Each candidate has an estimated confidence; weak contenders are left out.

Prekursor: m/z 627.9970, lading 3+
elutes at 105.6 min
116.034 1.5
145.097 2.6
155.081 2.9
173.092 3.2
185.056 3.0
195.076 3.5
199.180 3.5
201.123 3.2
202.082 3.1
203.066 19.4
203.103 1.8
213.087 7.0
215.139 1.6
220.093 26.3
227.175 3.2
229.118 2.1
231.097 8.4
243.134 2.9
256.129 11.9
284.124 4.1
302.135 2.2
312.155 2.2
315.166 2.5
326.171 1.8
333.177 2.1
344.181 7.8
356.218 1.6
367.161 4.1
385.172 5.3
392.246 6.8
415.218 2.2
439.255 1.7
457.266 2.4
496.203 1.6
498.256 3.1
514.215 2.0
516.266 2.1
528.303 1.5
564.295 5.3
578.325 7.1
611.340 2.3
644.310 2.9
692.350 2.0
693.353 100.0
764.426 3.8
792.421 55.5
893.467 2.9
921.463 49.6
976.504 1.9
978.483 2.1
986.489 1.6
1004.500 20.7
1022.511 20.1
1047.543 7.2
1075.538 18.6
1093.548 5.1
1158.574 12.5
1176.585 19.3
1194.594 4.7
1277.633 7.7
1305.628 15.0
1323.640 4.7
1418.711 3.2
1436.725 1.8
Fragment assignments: 220.093: y2, 333.177: y3, 392.246: b1, 578.325: b2, 693.353: b3, 792.421: b4, 921.463: b5, 1022.511: b6, 1093.548: b7, 1194.594: b8, 1323.640: b9, 1436.725: b10, 116.034: y1-NH3, 202.082: y2-H2O, 203.066: y2-NH3, 315.166: y3-H2O, 1004.500: b6-H2O, 1075.538: b7-H2O, 1176.585: b8-H2O, 1305.628: b9-H2O, 1418.711: b10-H2O, 764.426: a4, 893.467: a5, 145.097: internal TA-CO, 155.081: internal TA-H2O, 173.092: internal TA, 199.180: internal LL-CO, 201.123: internal LS, 203.103: internal ET-CO, 213.087: internal ET-H2O, 215.139: internal EL-CO, 227.175: internal LL, 229.118: internal VE, 231.097: internal ET, 243.134: internal EL, 284.124: internal ETA-H2O, 302.135: internal ETA, 326.171: internal TEL-H2O, 344.181: internal TEL, 356.218: internal ELL, 415.218: internal ATEL, 457.266: internal TELL
Match: [TMTpro]-SWDVETATELLLSN
Match probability: 99%
Monoisotopic mass: 1880.9692 Da
Share of listed intensity explained: 84%
Cleavages seen: 12 of 13
Precursor neutral mass: 1880.969 Da
Residues whose order the peaks leave open: S13-N14

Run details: The sample was sourced from Rattus norvegicus. Conditions of this sample: material: hippocampus; time: aged (70 weeks old at start); tmt mix: ethanol gavage and water gavage rats; fraction: 23. Digestion enzyme: trypsin. MS/MS acquired on Q Exactive HF.